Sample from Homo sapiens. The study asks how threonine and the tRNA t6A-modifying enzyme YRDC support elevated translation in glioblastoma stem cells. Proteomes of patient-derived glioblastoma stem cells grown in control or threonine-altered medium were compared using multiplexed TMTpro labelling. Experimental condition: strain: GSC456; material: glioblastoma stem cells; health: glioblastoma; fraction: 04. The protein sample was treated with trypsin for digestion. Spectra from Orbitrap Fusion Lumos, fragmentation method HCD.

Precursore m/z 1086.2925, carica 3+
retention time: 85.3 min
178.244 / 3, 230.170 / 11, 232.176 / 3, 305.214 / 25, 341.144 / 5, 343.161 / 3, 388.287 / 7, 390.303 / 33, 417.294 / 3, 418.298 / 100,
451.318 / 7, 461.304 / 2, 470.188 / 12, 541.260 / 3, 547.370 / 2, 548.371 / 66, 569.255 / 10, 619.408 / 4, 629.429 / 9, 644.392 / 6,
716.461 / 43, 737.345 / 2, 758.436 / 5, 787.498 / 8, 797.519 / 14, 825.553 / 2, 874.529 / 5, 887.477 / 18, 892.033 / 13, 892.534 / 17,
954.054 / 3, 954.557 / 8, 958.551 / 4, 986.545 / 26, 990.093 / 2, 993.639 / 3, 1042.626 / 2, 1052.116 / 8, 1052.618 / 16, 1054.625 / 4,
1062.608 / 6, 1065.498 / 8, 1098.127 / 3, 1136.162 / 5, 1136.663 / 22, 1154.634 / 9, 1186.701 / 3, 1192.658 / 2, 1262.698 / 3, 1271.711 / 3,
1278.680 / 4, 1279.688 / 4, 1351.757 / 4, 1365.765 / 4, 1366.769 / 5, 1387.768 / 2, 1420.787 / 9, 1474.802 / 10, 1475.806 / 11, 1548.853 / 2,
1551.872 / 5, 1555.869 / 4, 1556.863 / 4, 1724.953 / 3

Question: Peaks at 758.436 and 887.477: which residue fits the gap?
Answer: The match is glutamate (E): gap 129.041, residue mass 129.043.

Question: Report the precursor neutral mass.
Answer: Multiplying (m/z − 1.00728) by 3 gives a neutral mass of 3255.856 Da.

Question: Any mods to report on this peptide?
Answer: Yes, record a TMTpro tag on the N-terminus, a TMTpro tag on K11 and a TMTpro tag on K23.

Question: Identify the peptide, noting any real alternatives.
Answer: (+304.21)-IPENEVPAPVK(+304.21)PVTDSTSAPAPK(+304.21)
Confidence in the match: firm

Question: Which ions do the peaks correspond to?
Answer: 451.318 -> y1, 548.371 -> y2, 619.408 -> y3, 716.461 -> y4, 787.498 -> y5, 874.529 -> y6, 1062.608 -> y8, 1278.680 -> y10, 1474.802 -> y12, 954.054 -> y13++, 1052.116 -> y15++, 1136.162 -> y17++, 418.298 -> b1, 644.392 -> b3, 758.436 -> b4, 887.477 -> b5, 986.545 -> b6, 1154.634 -> b8, 892.033 -> b11++, 990.093 -> b13++, 1098.127 -> b15++, 958.551 -> y7-NH3, 1262.698 -> b19-NH3++, 390.303 -> a1, 341.144 -> int PEN, 343.161 -> int NEV, 470.188 -> int PENE, 569.255 -> int PENEV, 629.429 -> int PVK(+304.21), 797.519 -> int PAPVK(+304.21), 825.553 -> int PVK(+304.21)PV, 305.214 -> tag ion, 892.534 -> b11++ 13C, 1052.618 -> y15++ 13C, 1279.688 -> y10 13C, 1475.806 -> y12 13C

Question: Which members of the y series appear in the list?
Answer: y1, y2, y3, y4, y5, y6, y8, y10, y12, y13, y15 and y17.

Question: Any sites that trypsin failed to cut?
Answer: No.

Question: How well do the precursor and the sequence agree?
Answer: The calculated m/z comes out at 1086.2918, for an error of +0.6 ppm.